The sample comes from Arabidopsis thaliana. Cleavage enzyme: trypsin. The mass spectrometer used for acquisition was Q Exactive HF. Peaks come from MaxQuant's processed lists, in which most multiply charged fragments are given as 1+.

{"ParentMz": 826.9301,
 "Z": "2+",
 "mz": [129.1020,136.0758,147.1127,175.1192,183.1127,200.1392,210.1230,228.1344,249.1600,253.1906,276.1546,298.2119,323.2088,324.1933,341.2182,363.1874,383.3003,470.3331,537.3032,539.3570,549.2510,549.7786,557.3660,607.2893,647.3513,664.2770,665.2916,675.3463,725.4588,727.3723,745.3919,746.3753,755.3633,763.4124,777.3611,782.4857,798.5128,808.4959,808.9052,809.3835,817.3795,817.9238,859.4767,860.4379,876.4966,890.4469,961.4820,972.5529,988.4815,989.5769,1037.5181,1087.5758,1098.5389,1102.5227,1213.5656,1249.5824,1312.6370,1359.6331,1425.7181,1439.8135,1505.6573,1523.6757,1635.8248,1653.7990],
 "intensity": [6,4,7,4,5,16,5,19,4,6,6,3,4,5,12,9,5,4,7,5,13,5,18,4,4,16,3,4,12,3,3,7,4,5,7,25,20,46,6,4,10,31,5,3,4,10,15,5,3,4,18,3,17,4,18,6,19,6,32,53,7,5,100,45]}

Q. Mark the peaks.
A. {"y1-H2O": 129.1020, "y1": 147.1127, "a2": 200.1392, "b2-H2O": 210.1230, "b2": 228.1344, "y2": 276.1546, "int(ALI)": 298.2119, "b3-H2O": 323.2088, "b3-NH3": 324.1933, "b3": 341.2182, "y3": 363.1874, "b5-H2O": 537.3032, "y5": 549.2510, "y10^2+": 549.7786, "y11^2+": 607.2893, "y6": 664.2770, "b6-NH3": 675.3463, "b7-H2O": 745.3919, "b7-NH3": 746.3753, "b7": 763.4124, "y7": 777.3611, "prec-H2O^2+": 817.9238, "b8": 876.4966, "y8": 890.4469, "y9": 961.4820, "b9-NH3": 972.5529, "b9": 989.5769, "b10-NH3": 1087.5758, "y10": 1098.5389, "y11": 1213.5656, "y12": 1312.6370, "y13": 1425.7181}

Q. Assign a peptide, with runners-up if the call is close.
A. QVIVDHALIN[Deamidated]GESEK
Confidence: secure